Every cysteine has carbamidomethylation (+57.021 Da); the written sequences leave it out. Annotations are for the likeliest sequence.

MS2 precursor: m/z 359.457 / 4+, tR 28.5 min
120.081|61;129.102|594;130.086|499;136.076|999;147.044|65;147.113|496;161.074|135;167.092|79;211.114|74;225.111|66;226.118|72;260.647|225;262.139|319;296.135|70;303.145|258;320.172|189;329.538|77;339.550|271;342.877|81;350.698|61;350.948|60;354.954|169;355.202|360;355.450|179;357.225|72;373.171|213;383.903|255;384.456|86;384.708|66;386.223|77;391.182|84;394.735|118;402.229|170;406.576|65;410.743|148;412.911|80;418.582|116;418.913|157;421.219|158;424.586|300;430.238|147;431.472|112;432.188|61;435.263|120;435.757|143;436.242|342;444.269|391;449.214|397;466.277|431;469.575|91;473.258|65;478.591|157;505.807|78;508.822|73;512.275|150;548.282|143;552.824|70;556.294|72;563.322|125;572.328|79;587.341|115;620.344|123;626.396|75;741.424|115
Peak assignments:
136.076 → imm(Y)
129.102 → y1-H2O
130.086 → y1-NH3
147.113 → y1
466.277 → b7^2
449.214 → b3
444.269 → y7^2
355.202 → prec-NH3^4
262.139 → y2
424.586 → y10^3
303.145 → b2-NH3
373.171 → y3-H2O
320.172 → b2
355.450 → prec-NH3^4 M+1
402.229 → b6^2
354.954 → prec-H2O^4
421.219 → a3
430.238 → b10^3
548.282 → b4
435.757 → y7-NH3^2
435.263 → y7-H2O^2
394.735 → y6^2
587.341 → b9^2
391.182 → y3
329.538 → y8^3
386.223 → y6-NH3^2
225.111 → b3^2
432.188 → b3-NH3
Likeliest peptide: YREVVRKLEDK, 99%
Modified residues: none
Chemical formula: C63H107N19O19
Explained intensity: 64%
Bonds covered: 10 of 10
Taxon: Trichoplusia ni

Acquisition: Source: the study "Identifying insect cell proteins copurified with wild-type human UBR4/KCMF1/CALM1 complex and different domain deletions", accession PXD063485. The sample was sourced from Trichoplusia ni. The sample: strain: High Five cells; material: purified recombinant human UBR4/KCMF1/CALM1 complex with copurified insect proteins; extract: HisTrap affinity and size-exclusion purification. Proteins were subjected to digestion with trypsin. Precursors were fragmented using HCD; instrument: Orbitrap Exploris 480.